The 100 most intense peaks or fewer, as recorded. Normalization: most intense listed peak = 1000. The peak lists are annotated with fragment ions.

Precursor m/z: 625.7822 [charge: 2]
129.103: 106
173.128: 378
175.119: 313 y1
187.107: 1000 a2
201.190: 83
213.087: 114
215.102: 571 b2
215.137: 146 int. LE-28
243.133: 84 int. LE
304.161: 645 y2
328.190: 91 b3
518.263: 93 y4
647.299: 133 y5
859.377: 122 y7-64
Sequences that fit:
#1 DVLEM(ox)EVDER - 0.99
Elemental formula: C50H83N13O22S
Calculated mass: 1249.5496 Da
Mass error: +0.2 ppm
Explained intensity: 82%
Bond coverage: 6 of 9
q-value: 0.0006
Source protein: Vegetative protein 296 (sufC, P80866)
Position in protein: 70-79
Taxon: Bacillus subtilis
Order taken from the database: D1-V2, E4-M5, V7-D8

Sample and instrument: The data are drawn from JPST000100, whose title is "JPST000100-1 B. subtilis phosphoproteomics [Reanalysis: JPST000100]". Sample from Bacillus subtilis. Conditions of this sample: extract: phosphopeptide enrichment. The digest was prepared with trypsin. The measurements were made on TripleTOF 5600.